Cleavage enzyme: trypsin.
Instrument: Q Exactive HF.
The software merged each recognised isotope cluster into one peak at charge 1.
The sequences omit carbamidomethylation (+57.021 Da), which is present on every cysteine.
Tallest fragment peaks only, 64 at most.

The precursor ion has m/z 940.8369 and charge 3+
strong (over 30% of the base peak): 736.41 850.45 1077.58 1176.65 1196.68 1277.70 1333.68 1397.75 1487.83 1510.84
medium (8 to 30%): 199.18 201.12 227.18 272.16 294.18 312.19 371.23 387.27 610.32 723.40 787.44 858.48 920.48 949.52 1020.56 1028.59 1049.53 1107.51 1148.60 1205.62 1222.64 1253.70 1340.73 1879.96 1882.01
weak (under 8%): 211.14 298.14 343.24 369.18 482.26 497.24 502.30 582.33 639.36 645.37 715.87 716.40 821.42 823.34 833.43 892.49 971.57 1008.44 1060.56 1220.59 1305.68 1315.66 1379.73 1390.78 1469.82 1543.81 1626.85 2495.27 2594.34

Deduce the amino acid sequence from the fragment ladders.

A neutral mass of 2819.489 Da follows from the precursor at m/z 940.8369 with charge 3+.

y ladder, starting at 19.018 for water plus a proton, read from the C-terminus:
y? 387.27: +368.25 = an open gap
y? 502.30: +115.03 = D
y? 639.36: +137.06 = H
y? 736.41: +97.05 = P
y? 850.45: +114.04 = N
y? 949.52: +99.07 = V
y? 1020.56: +71.04 = A
y? 1077.58: +57.02 = G
y? 1176.65: +99.07 = V
y? 1277.70: +101.05 = T
y? 1390.78: +113.08 = L/I
y? 1487.83: +97.05 = P
y? 2495.27: +1007.44 = an open gap
y? 2594.34: +99.07 = V
Remainder from the last y ion to MH+: 226.16 = possibly L/I + L/I

b fragments, read from the N-terminus, starting with one proton (1.007):
b2 227.18: +226.17 = possibly L/I + L/I
b? 821.42: +594.24 = an open gap
b? 920.48: +99.06 = V
b? 1049.53: +129.05 = E
b? 1148.60: +99.07 = V
b? 1205.62: +57.02 = G
b? 1333.68: +128.06 = Q
b? 1543.81: +210.13 = maybe L/I + P; order not shown

b 821.42 plus y 2495.27 differs from the neutral mass plus two protons by 495.19 = an open gap

Result: (226.17 Da)V(495.19 Da)VEVGQPLTVGAVNPHD(368.25 Da), incomplete where a mass is shown. Any L could be I.

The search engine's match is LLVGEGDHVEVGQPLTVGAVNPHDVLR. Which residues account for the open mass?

The gap of 226.17 is LL, calculated 226.168.
The gap of 495.19 is GEGDH, calculated 495.171.
The gap of 368.25 is VLR, calculated 368.254.
Its calculated mass is 2819.493 Da, and the precursor gives 2819.489.

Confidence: 99%
Annotated peaks: a2 = 199.18 | internal TV = 201.12 | internal PL = 211.14 | b2 = 227.18 | internal PLT-18 = 294.18 | internal PLT = 312.19 | internal LTVG = 371.23 | y3 = 387.27 | y4 = 502.30 | y5 = 639.36 | b14^2 = 715.87 | y6 = 736.41 | b8 = 821.42 | y7-17 = 833.43 | y7 = 850.45 | a9 = 892.49 | b9 = 920.48 | y8 = 949.52 | y9 = 1020.56 | b10 = 1049.53 | y10-17 = 1060.56 | y10 = 1077.58 | b11 = 1148.60 | y11 = 1176.65 | b12 = 1205.62 | y12 = 1277.70 | a13 = 1305.68 | b13-18 = 1315.66 | b13 = 1333.68 | y13 = 1390.78 | y14-18 = 1469.82 | y14 = 1487.83 | b15 = 1543.81 | b16-18 = 1626.85 | y24 = 2495.27 | y25 = 2594.34